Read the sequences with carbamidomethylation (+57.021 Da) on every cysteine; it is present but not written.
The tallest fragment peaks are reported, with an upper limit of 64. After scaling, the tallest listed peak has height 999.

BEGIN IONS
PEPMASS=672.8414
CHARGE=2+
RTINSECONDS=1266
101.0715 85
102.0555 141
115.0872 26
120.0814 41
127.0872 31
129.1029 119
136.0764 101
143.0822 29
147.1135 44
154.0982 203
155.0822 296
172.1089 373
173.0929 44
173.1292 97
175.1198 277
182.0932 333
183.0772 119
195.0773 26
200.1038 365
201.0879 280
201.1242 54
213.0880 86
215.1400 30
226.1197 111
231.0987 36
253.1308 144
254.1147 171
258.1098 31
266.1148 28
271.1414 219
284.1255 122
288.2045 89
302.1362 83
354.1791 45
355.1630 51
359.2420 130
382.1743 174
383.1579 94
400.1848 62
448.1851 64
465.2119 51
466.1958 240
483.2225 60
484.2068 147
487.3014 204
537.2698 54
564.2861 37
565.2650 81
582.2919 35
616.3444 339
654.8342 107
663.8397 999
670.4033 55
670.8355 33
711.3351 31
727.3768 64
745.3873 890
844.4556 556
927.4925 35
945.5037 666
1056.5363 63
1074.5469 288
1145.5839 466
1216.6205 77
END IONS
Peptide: QAAETVEEQALR (99%)
PTMs: none | Chemical formula: C55H93N17O22 | Calculated mass: 1343.6681 Da | Precursor mass error: +0.1 ppm | Matched intensity: 83% | Backbone bonds with an ion: 11 of 11 | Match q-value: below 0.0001 | Order not fixed by the main ion series: none
Labelled peaks:
663.8397,prec-H2O²⁺
745.3873,y6
945.5037,y8
844.4556,y7
1145.5839,y10
172.1089,a2
200.1038,b2
616.3444,y5
182.0932,b2-H2O
1074.5469,y9
201.0879,AE internal
175.1198,y1
271.1414,b3
487.3014,y4
382.1743,b4-H2O
254.1147,b3-NH3
484.2068,b5-NH3
253.1308,b3-H2O
102.0555,imm(E)
359.2420,y3
284.1255,AET-H2O internal
183.0772,b2-NH3
173.1292,TV-CO internal
383.1579,b4-NH3
288.2045,y2
213.0880,ET-H2O internal
101.0715,a1
302.1362,AET internal
1216.6205,y11
727.3768,y6-H2O
1056.5363,y9-H2O
400.1848,b4
483.2225,b5-H2O
201.1242,TV internal
173.0929,AE-CO internal
564.2861,y10-H2O²⁺
231.0987,ET internal
927.4925,y8-H2O
582.2919,b6-H2O
258.1098,EQ internal
711.3351,b7-H2O
143.0822,AA internal
115.0872,AA-CO internal

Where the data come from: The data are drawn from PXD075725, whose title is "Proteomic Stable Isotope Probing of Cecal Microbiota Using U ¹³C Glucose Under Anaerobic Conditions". Experimental condition: organism: mouse cecal microbiota; treatment: 100% U-13C glucose labelling; medium: deoxygenated M9 medium with 0.3 g/L sodium thioglycolate; setting: anaerobic incubation. Protease for the digest: trypsin. Note that the data were acquired on Orbitrap Fusion Lumos with HCD fragmentation.